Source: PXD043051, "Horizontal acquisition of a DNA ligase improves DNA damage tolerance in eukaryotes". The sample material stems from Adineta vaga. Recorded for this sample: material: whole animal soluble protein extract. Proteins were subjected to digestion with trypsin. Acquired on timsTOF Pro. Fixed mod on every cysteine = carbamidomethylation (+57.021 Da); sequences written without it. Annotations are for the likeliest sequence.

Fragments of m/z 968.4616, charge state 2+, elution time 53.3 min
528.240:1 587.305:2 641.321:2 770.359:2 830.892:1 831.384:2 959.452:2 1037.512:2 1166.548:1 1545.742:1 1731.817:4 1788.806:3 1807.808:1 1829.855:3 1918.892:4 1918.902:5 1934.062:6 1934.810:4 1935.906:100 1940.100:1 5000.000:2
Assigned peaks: y5 587.31, y8 +MRY 1037.51, y9 +E 1166.55, y13 1731.82, y14 +G 1788.81, b4 528.24, b5 +I 641.32, b6 +E 770.36, b12 1545.74, b13 2+ +D 830.89, precursor-H2O 2+ 959.45, precursor 1935.91
Ranked matches:
1. FGHWIEEMRYPVDEK - 0.90
PTMs: none
Precursor mass error: +5.2 ppm
Backbone bonds with an ion: 9 of 14
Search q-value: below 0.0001
Order not fixed by the main ion series: H3-W4, M8-Y10, P11-V12, E14-K15